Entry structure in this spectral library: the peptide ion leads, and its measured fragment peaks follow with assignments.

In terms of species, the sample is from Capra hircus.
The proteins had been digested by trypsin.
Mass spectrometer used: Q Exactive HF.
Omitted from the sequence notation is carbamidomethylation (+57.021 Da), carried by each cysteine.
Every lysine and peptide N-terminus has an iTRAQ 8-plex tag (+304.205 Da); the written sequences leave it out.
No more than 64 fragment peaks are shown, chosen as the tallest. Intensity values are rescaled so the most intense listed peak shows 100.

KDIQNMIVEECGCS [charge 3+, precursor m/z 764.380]
101.071/5 (imm. Q);
102.055/9 (imm. E);
104.053/4 (imm. M);
106.050/3 (y1+);
110.072/11;
127.050/3;
129.066/3;
133.043/30 (imm. C(cam));
141.092/4;
145.101/4;
147.109/6;
157.061/5;
159.105/3;
190.065/5 (internal-CG-CO);
201.033/4;
201.183/16;
203.185/7;
204.033/3;
205.190/4;
214.083/5;
218.060/15 (internal-CG);
219.193/14;
221.195/6;
227.424/8;
229.119/5 (internal-DI);
241.082/3;
248.071/4 (y2-H2O+);
266.081/13 (y2+);
305.210/5 (cleaved tag);
310.102/3;
323.219/4;
369.259/5 (b1++);
371.195/6;
378.091/5 (internal-CGC);
426.773/30 (b2++);
446.926/3;
483.317/10 (b3++);
483.789/6;
497.784/8;
526.297/5;
533.344/3;
539.303/3;
547.343/22 (b4++);
547.838/3;
548.317/4;
590.367/8;
590.858/4;
595.850/5 (b5-NH3++);
603.866/12;
604.364/100 (b5++);
647.376/4;
655.392/4;
655.887/26;
669.382/10;
669.885/68 (b6++);
703.917/4;
712.436/5;
717.915/3 (b7-NH3++);
725.927/4;
726.426/21 (b7++);
775.967/7 (b8++);
852.541/8 (b2+);
989.536/3;
1207.708/3 (b5+)
Confidence: very strong, 99%

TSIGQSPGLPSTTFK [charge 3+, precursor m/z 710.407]
101.071/13 (imm. Q);
110.072/52;
127.087/18;
129.980/13;
136.075/25;
139.086/26;
141.093/28;
143.252/14;
145.101/23;
147.109/43;
149.117/16;
155.082/80;
157.098/55;
159.340/13;
167.081/28;
171.110/17;
175.119/22;
183.149/33;
185.093/55;
201.182/50;
203.184/44;
205.192/19;
211.146/16;
219.193/44;
221.195/40;
227.425/43;
240.171/34;
242.115/20 (internal-SPG);
268.130/27;
268.163/21 (internal-PGL);
305.210/26 (cleaved tag);
323.219/26;
362.224/14;
369.177/15;
406.258/33 (b1+);
451.312/100 (y1+);
457.270/16;
465.289/16 (a2+);
475.279/30 (b2-H2O+);
492.786/19 (y6++);
493.285/59 (b2+);
506.782/19;
578.382/22 (a3+);
584.819/66;
588.364/35 (b3-H2O+);
598.377/63 (y2+);
606.369/33 (b3+);
633.346/39;
652.396/17;
663.391/35 (b4+);
668.878/18;
680.413/21;
682.889/35;
699.428/28 (y3+);
763.462/28 (a5+);
791.455/75 (b5+);
823.952/25;
860.476/43 (b6-H2O+);
878.489/64 (b6+);
887.513/26 (y5+);
984.570/67 (y6+);
1032.559/99 (b8+);
1812.494/13;
2097.348/14
Confidence: very strong, 99%